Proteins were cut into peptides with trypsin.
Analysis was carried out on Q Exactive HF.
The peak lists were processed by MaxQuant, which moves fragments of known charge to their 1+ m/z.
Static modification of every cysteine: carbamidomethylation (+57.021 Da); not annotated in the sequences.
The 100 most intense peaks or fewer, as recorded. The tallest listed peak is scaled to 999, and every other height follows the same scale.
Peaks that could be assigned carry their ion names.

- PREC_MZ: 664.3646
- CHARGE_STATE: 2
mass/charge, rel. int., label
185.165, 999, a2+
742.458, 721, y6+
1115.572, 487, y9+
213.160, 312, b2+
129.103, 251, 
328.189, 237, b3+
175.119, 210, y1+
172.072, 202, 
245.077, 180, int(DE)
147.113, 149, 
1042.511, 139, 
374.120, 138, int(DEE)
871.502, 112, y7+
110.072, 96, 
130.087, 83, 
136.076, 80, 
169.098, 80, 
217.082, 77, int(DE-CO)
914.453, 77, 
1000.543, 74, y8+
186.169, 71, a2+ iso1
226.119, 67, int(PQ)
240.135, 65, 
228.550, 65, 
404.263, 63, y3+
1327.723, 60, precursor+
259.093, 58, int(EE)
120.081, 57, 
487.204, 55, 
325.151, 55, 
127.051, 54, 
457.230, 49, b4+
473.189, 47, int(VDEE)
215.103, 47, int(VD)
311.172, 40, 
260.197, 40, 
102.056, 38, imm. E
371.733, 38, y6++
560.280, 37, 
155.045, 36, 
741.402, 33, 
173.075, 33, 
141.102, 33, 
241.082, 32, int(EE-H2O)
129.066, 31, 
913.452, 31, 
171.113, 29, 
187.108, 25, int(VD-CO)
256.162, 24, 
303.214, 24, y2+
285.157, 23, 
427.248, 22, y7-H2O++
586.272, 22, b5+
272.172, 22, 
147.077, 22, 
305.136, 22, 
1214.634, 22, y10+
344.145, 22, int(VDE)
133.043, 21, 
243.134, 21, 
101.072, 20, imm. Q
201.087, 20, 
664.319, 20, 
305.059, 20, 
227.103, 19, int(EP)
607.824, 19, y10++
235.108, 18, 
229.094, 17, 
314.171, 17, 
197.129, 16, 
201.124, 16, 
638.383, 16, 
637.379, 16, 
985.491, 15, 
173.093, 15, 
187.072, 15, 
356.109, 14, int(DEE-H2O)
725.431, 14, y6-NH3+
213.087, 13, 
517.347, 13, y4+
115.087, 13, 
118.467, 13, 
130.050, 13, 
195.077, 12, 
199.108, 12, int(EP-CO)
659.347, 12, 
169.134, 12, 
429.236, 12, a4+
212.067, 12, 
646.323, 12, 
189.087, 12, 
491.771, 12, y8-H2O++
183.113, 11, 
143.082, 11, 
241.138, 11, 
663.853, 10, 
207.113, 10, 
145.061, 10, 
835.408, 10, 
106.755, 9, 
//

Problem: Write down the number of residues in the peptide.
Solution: A total of 11 residues.

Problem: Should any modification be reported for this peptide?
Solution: The answer is no.

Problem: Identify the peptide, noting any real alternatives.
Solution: LVDEEPQLTKR, probability 99%

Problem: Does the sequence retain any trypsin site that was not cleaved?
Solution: Yes, 1; the enzyme did not cut after K10.

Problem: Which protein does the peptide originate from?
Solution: ATP-binding cassette sub-family F member 2 (Abcf2, Q99LE6), residues 614 to 624.

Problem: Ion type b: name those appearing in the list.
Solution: b2, b3, b4 and b5.

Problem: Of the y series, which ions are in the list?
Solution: y1, y2, y3, y4, y6, y7, y8, y9 and y10.